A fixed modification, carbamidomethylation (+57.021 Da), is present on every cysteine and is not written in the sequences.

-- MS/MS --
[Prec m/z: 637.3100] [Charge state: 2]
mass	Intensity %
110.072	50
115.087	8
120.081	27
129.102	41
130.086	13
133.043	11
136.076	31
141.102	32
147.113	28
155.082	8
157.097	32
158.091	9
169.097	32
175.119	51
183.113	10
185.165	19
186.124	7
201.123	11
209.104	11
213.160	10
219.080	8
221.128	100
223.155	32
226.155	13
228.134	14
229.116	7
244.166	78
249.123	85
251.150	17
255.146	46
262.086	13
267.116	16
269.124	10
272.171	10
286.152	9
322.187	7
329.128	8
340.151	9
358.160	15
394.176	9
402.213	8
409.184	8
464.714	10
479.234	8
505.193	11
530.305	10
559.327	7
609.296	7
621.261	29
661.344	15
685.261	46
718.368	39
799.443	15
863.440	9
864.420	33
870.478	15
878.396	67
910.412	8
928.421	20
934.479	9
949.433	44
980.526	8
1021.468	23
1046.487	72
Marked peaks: 129.102 a2; 133.043 imm. C(cam); 157.097 b2; 158.091 y1-NH3; 175.119 y1; 228.134 b3; 329.128 PAC internal; 530.305 y5; 661.344 y6; 718.368 y7; 878.396 y8; 949.433 y9; 1046.487 y10
Ranked matches:
  VGAPACGMNAAVR [almost certain, 99%]
PTMs: only the fixed ones
Elemental formula: C51H88N18O16S2
Precursor mass error: -1.0 ppm
Backbone bonds with an ion: 8 of 12
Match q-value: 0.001
Cleavage: one end was not made by the enzyme

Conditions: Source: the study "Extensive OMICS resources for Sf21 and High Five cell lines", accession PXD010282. The study's record names Spodoptera frugiperda and Trichoplusia ni. The sample: strain: Sf21; material: cells; extract: tryptic peptides, high pH reversed-phase prefractionated; method: MaxQuant Andromeda peak list, HCD FTMS. Proteolysis: trypsin. Processing: isotope clusters collapsed and converted to charge 1; other peaks left as measured.